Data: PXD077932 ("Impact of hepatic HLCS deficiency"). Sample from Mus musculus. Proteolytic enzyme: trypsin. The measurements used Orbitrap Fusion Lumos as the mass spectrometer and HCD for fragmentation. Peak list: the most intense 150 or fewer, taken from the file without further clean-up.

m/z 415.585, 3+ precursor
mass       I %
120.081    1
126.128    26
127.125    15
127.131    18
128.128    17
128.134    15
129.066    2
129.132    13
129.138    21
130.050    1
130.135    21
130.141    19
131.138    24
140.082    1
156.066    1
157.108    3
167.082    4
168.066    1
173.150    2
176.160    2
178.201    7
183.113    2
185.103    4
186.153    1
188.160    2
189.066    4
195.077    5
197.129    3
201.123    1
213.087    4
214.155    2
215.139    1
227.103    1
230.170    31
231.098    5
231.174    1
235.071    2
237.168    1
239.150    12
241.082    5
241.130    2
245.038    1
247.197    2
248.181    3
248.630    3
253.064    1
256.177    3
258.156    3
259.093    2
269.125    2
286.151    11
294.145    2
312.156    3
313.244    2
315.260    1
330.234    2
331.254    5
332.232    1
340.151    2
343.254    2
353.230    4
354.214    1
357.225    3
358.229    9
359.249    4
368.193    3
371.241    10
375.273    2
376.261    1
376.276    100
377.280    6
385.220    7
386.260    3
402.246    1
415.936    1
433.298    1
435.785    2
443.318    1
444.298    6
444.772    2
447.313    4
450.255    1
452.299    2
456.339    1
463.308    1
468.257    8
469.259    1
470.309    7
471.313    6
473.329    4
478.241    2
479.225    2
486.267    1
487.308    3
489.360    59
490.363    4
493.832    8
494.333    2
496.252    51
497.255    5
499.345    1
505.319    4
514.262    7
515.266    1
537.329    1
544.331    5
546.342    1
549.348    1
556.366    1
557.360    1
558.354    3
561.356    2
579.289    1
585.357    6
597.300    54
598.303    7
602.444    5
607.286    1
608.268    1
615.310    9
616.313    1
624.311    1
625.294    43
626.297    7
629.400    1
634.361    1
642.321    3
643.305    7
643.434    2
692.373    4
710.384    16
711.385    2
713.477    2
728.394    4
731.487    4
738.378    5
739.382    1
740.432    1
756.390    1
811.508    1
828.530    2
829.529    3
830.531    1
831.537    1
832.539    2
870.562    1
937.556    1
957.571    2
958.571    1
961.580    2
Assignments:
- y1, 376.276
- y2, 489.360
- y3, 602.444
- y4, 731.487
- y5(2+), 444.298
- y6(2+), 493.832
- y7(2+), 558.354
- b2, 259.093
- b4, 514.262
- b5, 643.305
- b6, 756.390
- y1-NH3, 359.249
- y4-H2O, 713.477
- y5-NH3, 870.562
- y5-NH3(2+), 435.785
- y7-H2O(2+), 549.348
- b2-H2O, 241.082
- b3-H2O, 340.151
- b4-H2O, 496.252
- b4-H2O(2+), 248.630
- b5-H2O, 625.294
- b6-H2O, 738.378
- a2, 231.098
- a4, 486.267
- a5, 615.310
- a6, 728.394
- internal-VR, 256.177
- internal-RE-CO, 258.156
- internal-RE, 286.151
- internal-EVR, 385.220
- tag ion, 230.170
- tag reporter, 126.128
- tag reporter, 127.125
- tag reporter, 127.131
- tag reporter, 128.128
- tag reporter, 128.134
- tag reporter, 129.132
- tag reporter, 129.138
- tag reporter, 130.135
- tag reporter, 130.141
- tag reporter, 131.138
- tag ion 13C, 231.174
- y1 13C, 377.280
- y2 13C, 490.363
- y6(2+) 13C, 494.333
- b4-H2O 13C, 497.255
- b4 13C, 515.266
- a5 13C, 616.313
- b5-H2O 13C, 626.297
- b6-H2O 13C, 739.382
Candidate: EEVREILK(tmt)
Confidence in the match: 0.99
Other possibilities: none
Calculated monoisotopic mass: 1243.7339 Da; Share of listed intensity explained: 66%; Source protein: Isopentenyl-diphosphate Delta-isomerase 1 (Idi1, P58044); Position in protein: 177-184; Species: Mus musculus; Residues the ladder does not order: none